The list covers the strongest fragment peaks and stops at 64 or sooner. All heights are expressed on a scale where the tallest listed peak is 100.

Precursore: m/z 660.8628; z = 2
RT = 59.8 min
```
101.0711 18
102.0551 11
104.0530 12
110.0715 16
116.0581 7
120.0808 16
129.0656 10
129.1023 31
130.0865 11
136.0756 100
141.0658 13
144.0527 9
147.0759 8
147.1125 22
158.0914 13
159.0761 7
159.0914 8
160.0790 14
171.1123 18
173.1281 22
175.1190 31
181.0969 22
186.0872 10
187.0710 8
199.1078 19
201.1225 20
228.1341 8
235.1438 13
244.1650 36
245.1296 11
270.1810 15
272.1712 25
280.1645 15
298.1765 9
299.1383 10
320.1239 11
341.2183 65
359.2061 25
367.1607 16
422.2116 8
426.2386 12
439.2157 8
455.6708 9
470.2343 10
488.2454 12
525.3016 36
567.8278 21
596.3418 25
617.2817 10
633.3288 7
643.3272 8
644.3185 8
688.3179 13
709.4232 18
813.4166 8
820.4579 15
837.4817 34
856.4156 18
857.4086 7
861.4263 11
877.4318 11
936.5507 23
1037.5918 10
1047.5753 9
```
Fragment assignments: 147.11 (y1 +K), 244.17 (y2 +P), 341.22 (y3 +P), 525.30 (y5 +PS), 596.34 (y6 +A), 709.42 (y7 +L), 837.48 (y8 +Q), 936.55 (y9 +V), 1037.59 (y10 +T), 567.83 (y11^2 +P), 187.07 (b2 +AD), 129.10 (y1-H2O), 130.09 (y1-NH3), 820.46 (y8-NH3), 367.16 (b4-H2O), 159.08 (a2), 280.16 (int(PTV-H2O)), 298.18 (int(PTV)), 101.07 (imm(Q))
Leading candidate: ADPTVQLAPSPPK
Reliability: 0.99
Molecular formula: C59H97N15O19
Backbone bonds with an ion: 10 of 12
Residues the ladder does not order: A1-D2, P9-S10

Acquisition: Derived from Mus musculus. The sample: material: whole brain; genotype: wild type (Grb2 fl/fl control). Peptides were generated by digestion with trypsin. Setup: Q Exactive Plus, HCD.